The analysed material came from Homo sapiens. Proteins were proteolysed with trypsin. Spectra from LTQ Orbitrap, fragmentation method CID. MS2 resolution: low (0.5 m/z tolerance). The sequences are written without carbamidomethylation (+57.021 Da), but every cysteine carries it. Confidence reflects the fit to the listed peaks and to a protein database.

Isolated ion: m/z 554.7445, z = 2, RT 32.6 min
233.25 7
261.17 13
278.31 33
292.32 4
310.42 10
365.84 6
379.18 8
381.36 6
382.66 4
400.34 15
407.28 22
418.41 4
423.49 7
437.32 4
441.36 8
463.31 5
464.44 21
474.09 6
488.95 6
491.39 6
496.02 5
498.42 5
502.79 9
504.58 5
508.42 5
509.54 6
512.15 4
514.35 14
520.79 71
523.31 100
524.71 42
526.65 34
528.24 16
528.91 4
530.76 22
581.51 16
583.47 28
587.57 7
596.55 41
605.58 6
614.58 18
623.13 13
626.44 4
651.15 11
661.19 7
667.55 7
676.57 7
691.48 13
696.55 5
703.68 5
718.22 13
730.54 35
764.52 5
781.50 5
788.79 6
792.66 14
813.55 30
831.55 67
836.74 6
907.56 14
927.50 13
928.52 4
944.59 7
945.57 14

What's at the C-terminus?
Lysine (K)

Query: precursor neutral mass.
Result 1107.474 Da; calc: (m/z − 1.00728) × 2.

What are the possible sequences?
1) YNTFCIYK | secure

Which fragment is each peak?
{"261.17": "b2-17", "278.31": "b2", "310.42": "y2", "365.84": "y5^2", "379.18": "b3", "423.49": "y3", "464.44": "y7-18^2", "498.42": "a4", "508.42": "b4-18", "583.47": "y4", "730.54": "y5", "781.50": "b6-18", "813.55": "y6-18", "831.55": "y6", "927.50": "y7-18", "944.59": "b7-18", "945.57": "y7"}

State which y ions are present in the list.
y2, y3, y4, y5, y6 and y7.

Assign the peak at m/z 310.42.
The annotation at m/z 310.42 is y2, which stands for the last 2 residues (YK), charge 1+.